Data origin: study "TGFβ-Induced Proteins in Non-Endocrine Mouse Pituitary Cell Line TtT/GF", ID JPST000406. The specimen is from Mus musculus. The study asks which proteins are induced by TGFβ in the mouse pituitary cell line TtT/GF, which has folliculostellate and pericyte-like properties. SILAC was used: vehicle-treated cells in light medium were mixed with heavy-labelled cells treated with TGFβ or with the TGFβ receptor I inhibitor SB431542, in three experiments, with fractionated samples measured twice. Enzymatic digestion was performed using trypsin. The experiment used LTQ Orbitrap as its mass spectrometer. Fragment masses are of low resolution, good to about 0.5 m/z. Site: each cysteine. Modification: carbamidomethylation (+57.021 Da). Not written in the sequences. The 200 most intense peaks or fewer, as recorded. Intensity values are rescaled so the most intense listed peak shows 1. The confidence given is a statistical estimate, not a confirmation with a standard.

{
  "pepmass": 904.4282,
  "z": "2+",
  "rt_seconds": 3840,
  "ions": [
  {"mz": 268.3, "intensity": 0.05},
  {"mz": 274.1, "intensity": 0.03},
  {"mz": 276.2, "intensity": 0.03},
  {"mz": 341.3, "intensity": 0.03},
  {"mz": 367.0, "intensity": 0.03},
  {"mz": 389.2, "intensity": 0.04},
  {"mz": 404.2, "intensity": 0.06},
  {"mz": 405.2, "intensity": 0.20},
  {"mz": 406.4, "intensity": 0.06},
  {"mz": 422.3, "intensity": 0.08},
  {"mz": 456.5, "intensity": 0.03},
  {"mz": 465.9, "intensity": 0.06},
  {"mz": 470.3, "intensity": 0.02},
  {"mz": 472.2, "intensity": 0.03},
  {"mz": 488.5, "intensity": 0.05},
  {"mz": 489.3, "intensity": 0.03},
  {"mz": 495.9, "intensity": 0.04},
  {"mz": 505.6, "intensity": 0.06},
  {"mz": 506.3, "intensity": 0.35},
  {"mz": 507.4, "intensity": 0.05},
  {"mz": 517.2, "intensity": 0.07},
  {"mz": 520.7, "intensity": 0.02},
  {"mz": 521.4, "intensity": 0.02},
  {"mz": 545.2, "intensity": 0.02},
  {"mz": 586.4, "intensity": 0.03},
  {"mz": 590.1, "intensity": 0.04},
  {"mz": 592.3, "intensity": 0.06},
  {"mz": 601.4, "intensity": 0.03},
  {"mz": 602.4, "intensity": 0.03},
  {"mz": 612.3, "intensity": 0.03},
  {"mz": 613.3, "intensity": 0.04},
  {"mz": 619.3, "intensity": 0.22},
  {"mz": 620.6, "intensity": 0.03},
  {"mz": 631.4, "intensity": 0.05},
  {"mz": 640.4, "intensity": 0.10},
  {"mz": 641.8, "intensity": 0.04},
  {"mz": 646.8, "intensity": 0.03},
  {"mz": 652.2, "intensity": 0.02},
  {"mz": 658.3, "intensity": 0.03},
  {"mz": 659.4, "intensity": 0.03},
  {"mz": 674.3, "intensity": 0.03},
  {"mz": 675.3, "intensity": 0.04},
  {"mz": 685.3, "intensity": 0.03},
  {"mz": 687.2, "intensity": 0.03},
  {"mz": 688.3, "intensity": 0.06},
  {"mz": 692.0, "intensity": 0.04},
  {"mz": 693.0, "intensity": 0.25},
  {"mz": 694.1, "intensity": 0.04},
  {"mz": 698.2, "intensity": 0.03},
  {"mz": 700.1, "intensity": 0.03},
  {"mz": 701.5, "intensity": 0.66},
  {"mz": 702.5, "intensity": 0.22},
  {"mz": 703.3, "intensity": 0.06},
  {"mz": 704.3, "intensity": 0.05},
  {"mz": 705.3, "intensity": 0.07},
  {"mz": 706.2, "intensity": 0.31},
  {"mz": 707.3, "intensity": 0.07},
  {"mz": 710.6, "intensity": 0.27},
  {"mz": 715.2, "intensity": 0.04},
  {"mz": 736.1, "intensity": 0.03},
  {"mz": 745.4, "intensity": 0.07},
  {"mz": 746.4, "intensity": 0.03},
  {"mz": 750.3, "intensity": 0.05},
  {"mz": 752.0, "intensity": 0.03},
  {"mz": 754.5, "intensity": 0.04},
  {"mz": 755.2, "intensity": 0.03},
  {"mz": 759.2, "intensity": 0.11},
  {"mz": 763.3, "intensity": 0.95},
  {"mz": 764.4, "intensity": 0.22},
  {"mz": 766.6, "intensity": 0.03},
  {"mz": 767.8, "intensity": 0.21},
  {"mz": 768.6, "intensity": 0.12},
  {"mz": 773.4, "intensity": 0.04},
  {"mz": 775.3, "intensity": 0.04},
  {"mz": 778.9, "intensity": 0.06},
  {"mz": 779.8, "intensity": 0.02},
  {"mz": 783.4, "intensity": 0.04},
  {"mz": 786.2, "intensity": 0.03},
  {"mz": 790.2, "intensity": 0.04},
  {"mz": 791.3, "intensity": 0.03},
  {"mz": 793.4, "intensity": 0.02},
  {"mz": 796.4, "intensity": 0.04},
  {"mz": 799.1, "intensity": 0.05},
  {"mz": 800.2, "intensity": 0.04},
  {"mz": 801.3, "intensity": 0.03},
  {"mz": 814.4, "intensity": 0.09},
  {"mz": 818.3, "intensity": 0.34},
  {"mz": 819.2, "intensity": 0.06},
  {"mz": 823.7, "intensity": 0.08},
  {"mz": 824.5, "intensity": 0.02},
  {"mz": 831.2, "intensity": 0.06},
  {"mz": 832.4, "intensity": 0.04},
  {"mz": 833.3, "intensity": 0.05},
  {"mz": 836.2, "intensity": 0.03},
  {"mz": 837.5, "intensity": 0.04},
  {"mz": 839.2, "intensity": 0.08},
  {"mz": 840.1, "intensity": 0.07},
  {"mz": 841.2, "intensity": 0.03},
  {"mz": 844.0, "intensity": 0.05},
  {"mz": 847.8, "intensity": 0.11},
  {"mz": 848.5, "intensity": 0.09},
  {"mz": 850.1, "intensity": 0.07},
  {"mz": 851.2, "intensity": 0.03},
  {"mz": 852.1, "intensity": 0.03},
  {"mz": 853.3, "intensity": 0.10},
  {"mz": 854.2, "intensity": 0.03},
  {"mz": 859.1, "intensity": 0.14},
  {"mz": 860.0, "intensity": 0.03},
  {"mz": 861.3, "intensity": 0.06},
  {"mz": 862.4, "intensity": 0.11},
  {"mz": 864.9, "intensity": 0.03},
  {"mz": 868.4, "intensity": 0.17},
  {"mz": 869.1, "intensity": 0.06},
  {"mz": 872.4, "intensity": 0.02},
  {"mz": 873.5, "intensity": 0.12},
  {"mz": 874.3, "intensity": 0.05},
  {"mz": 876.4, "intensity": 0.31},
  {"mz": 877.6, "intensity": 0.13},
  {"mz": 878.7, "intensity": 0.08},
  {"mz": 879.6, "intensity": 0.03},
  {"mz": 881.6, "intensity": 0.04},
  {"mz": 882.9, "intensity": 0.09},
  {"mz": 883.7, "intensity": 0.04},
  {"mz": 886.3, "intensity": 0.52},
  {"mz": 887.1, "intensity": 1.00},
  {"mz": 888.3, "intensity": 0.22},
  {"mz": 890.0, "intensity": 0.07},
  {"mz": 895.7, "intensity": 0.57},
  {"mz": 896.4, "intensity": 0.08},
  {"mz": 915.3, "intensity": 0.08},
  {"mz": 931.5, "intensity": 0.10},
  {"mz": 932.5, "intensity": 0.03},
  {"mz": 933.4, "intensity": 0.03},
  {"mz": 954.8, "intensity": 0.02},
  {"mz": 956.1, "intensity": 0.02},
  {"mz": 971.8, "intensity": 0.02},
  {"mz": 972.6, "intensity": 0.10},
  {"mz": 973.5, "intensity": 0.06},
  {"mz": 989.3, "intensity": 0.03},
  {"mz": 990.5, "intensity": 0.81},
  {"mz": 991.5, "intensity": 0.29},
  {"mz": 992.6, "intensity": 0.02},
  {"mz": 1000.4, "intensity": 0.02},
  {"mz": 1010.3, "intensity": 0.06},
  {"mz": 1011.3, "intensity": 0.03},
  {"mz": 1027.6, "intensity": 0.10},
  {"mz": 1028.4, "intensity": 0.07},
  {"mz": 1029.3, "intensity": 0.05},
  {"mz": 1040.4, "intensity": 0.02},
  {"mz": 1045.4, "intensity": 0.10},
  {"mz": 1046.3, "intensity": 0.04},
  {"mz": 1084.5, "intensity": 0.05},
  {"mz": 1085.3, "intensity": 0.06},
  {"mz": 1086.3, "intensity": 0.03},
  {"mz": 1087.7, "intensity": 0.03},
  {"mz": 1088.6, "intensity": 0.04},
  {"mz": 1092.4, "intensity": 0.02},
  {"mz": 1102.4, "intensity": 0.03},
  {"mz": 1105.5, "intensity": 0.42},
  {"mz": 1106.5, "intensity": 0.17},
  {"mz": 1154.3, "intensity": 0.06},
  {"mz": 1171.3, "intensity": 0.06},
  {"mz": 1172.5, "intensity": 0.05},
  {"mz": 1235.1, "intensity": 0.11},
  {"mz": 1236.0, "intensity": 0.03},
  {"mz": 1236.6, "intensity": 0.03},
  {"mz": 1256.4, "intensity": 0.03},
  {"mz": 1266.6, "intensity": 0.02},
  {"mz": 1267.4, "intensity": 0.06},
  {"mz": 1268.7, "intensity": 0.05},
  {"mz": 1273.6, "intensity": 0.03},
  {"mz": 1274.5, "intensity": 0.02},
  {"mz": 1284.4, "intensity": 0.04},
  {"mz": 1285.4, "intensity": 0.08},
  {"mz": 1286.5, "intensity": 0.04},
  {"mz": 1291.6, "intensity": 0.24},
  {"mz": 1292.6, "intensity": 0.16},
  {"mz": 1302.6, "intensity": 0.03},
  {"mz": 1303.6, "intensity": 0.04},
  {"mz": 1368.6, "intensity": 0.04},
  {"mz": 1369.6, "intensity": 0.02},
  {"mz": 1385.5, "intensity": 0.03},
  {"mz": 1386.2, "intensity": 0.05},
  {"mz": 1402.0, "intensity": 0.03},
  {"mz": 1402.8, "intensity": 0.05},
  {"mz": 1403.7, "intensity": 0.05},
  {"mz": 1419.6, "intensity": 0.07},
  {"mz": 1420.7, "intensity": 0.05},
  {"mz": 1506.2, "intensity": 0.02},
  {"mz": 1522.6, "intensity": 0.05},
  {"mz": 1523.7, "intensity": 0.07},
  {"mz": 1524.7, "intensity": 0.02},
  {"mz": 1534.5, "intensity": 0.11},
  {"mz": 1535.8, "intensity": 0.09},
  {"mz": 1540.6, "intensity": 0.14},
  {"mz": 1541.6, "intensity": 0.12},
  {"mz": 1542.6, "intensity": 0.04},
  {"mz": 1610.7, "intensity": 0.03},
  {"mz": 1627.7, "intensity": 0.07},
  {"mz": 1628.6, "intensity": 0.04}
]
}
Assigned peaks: y3 +HSR(+6) = 405.2, y4 +T = 506.3, y5 +L = 619.3, y6 +S = 706.2, y7 +G = 763.3, y8 +L = 876.4, y9 +N = 990.5, y10 +D = 1105.5, y11 +W = 1291.6, y12++ +Q = 710.6, y13 +D = 1534.5, y13++ = 767.8, y14++ +C = 847.8, b2 +IC = 274.1, b3 +D = 389.2, b4 +Q = 517.2, b6 +WD = 818.3, b8 +NL = 1045.4, b9 +G = 1102.4, b11 +SL = 1302.6, b13 +TH = 1540.6, b14 +S = 1627.7, b14++ = 814.4, y6-H2O = 688.3, y9-H2O = 972.6, y11-H2O = 1273.6, y12-H2O++ = 701.5, b7-NH3 = 915.3, b8-NH3 = 1028.4, b13-H2O = 1522.6, p-H2O++ = 895.7, y3 iso1 = 406.4, y4 iso1 = 507.4, y6 iso1 = 707.3, y7 iso1 = 764.4, b6 iso1 = 819.2, y8 iso1 = 877.6, y9 iso1 = 991.5, b8-NH3 iso1 = 1029.3, b8 iso1 = 1046.3, y10 iso1 = 1106.5, y11-H2O iso1 = 1274.5, y11 iso1 = 1292.6, b13 iso1 = 1541.6, b14 iso1 = 1628.6
What it could be:
  ICDQWDNLGSLTHSR(+6) (confidence 99%)
Calculated mass: 1806.8415 Da
Mass error: +0.2 ppm
Bonds covered: 14 of 14
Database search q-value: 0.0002
Stretches of unproven order: none